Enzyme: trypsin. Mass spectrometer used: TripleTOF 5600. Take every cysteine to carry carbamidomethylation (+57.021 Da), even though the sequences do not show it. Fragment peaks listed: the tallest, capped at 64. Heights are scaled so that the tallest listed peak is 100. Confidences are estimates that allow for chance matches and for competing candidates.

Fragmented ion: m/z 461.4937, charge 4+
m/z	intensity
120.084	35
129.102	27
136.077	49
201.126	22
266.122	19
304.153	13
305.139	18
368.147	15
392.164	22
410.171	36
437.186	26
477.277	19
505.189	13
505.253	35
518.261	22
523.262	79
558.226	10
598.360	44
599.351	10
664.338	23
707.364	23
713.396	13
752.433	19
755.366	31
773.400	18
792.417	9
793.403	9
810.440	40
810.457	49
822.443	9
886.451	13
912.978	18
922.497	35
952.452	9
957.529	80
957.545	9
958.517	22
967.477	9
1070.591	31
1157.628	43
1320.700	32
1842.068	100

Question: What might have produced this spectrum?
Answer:
- HQGSLYSLFPDHSVKK (prob. 0.99)

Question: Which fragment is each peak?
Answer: F immonium = 120.084 | y1-H2O+ = 129.102 | Y immonium = 136.077 | b2+ = 266.122 | b3-H2O+ = 305.139 | b4-H2O+ = 392.164 | b4+ = 410.171 | b5-H2O+ = 505.253 | b5+ = 523.262 | y5+ = 598.360 | internal PDHSVK = 664.338 | y6+ = 713.396 | y7+ = 810.440 | b8+ = 886.451 | y8+ = 957.529 | y9+ = 1070.591 | y10+ = 1157.628 | y11+ = 1320.700

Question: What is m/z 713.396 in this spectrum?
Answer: m/z 713.396, ion y6+, the last 6 residues (DHSVKK), charge 1+.